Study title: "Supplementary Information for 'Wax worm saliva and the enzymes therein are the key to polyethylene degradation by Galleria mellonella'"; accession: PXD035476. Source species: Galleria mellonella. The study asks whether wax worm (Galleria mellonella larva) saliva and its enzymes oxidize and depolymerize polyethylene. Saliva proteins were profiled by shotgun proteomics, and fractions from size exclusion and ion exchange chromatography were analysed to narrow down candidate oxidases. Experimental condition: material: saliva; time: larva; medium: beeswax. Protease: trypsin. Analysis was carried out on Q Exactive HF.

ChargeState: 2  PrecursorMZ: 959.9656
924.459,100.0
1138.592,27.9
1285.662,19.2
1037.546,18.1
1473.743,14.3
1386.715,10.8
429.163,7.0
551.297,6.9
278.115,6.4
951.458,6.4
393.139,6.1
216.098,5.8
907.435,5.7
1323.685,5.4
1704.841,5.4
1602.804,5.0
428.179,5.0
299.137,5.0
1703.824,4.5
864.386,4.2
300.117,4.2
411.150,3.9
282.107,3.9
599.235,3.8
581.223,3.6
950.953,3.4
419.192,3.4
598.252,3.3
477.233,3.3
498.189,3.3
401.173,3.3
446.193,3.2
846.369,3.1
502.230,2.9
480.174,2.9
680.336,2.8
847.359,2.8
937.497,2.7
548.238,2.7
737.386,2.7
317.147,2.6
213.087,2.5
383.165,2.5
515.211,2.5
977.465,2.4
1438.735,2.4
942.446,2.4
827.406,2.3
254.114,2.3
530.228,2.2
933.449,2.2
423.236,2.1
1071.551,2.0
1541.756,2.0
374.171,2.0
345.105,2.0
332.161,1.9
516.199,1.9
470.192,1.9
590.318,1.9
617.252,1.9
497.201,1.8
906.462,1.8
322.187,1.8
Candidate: QSTESTFTIPFEQTFR
Estimated probability: 99%
Not ruled out: none close
PTMs: none | Intensity explained: 76% | Bonds covered: 13 of 15 | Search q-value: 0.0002 | Residues whose order the peaks leave open: Q1-S2, F15-R16
Fragment assignments: {"216.098": "b2+", "299.137": "b3-H2O+", "300.117": "b3-NH3+", "317.147": "b3+", "322.187": "y2+", "374.171": "PFE internal", "423.236": "y3+", "428.179": "b4-H2O+", "429.163": "b4-NH3+", "446.193": "b4+", "502.230": "PFEQ internal", "515.211": "b5-H2O+", "516.199": "b5-NH3+", "551.297": "y4+", "617.252": "b6-NH3+", "680.336": "y5+", "737.386": "y12++", "827.406": "y6+", "864.386": "b8-H2O+", "906.462": "y7-H2O+", "907.435": "y7-NH3+", "924.459": "y7+", "950.953": "prec-H2O++", "951.458": "prec-NH3++", "977.465": "b9-H2O+", "1037.546": "y8+", "1138.592": "y9+", "1285.662": "y10+", "1386.715": "y11+", "1473.743": "y12+", "1602.804": "y13+", "1703.824": "y14+", "1704.841": "y14+ M+1"}